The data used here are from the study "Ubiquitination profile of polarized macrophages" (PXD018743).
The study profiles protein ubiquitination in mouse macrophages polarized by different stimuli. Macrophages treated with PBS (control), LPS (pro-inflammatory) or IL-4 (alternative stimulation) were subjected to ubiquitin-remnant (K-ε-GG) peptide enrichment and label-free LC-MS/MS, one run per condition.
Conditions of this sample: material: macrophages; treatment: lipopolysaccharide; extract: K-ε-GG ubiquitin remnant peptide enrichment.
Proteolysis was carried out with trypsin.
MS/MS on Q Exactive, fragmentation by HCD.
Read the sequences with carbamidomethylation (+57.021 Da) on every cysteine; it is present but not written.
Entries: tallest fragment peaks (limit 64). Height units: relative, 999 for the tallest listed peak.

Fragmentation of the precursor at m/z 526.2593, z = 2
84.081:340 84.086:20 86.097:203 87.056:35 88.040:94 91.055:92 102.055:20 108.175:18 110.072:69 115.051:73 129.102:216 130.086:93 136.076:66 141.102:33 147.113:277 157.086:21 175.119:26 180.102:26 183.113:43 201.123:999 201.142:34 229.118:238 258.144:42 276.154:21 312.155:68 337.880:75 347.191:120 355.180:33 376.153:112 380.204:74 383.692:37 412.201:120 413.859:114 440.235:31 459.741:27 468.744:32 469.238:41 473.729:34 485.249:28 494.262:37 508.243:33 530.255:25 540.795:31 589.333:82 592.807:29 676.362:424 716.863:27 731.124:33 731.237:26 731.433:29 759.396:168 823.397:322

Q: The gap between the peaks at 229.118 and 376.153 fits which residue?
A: The spacing of 147.035 matches methionine (M) with oxidation, whose residue mass is 147.035.

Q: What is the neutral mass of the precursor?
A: Using (m/z − 1.00728) × 2, the mass is 1050.504 Da.

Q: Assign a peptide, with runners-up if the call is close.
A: DLM[+15.9949]SK[+114.0429]AEK (99%)

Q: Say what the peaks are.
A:
- a2, 201.12
- y5, 676.36
- imm(K-NH3), 84.08
- y6, 823.40
- y1, 147.11
- b2, 229.12
- y1-H2O, 129.10
- imm(L/I), 86.10
- y6-CH4SO, 759.40
- y3, 347.19
- y6 2+, 412.20
- b3, 376.15
- a1, 88.04
- y1-NH3, 130.09
- y4, 589.33
- y6-CH4SO 2+, 380.20
- b3-CH4SO, 312.16
- y2-H2O, 258.14
- y7 2+, 468.74
- y7-H2O 2+, 459.74
- internal SK[+114.0429]AE, 530.26
- y2, 276.15
- imm(E), 102.06

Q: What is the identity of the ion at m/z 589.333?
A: The ion y4 accounts for m/z 589.333: the last 4 residues (KAEK), charge 1+.

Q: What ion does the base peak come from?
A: Peak m/z 201.123 -> a2: the first 2 residues (DL), charge 1+, minus CO.

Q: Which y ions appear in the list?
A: y1, y2, y3, y4, y5, y6 and y7.

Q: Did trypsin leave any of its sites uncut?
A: No, none.